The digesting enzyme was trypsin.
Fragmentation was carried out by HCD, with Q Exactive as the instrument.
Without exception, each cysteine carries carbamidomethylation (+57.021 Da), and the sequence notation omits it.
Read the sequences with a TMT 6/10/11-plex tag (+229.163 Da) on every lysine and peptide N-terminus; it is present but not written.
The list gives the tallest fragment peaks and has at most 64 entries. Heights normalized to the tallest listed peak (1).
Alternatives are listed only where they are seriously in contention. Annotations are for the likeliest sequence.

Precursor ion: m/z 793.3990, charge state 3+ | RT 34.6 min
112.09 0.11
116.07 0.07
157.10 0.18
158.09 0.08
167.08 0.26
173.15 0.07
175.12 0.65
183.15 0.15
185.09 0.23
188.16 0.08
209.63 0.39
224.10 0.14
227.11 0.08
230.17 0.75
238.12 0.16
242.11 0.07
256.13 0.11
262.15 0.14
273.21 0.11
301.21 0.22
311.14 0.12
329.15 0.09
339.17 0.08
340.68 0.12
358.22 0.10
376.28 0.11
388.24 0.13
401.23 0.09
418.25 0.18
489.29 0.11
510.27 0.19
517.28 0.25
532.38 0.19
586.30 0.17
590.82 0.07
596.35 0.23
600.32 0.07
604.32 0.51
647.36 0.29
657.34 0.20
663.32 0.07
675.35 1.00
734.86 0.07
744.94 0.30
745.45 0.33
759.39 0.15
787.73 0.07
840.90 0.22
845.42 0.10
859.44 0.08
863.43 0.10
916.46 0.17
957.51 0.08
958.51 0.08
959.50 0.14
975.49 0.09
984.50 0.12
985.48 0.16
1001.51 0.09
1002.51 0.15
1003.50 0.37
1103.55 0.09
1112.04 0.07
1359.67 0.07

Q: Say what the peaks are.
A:
175.12 y1 +R
418.25 y3 +SR
209.63 y3²⁺
340.68 y5²⁺ +FD
510.27 y8²⁺ +PLE
301.21 b1 +A
388.24 b2 +S
517.28 b3 +E
604.32 b4 +S
675.35 b5 +A
859.44 b7 +PS
916.46 b8 +G
1003.50 b9 +S
1359.67 b13
158.09 y1-NH3
401.23 y3-NH3
663.32 y5-NH3
1001.51 y8-H2O
1002.51 y8-NH3
1103.55 y9-NH3
586.30 b4-H2O
657.34 b5-H2O
985.48 b9-H2O
273.21 a1
489.29 a3
647.36 a5
975.49 a9
787.73 parent-NH3³⁺
157.10 internal-PS-CO
167.08 internal-PS-H2O
185.09 internal-PS
224.10 internal-PSG-H2O
238.12 internal-SAP-H2O
242.11 internal-PSG
256.13 internal-SAP
329.15 internal-PSGS
112.09 immonium R-NH3
230.17 cleaved tag

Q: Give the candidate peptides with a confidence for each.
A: ASESAPSGSPSATPLEFDSRR
Match confidence: very high
Not ruled out: none found

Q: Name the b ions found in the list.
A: b1, b2, b3, b4, b5, b7, b8, b9 and b13.

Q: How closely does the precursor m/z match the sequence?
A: m/z calculated: 793.3977. Resulting error: +1.6 ppm.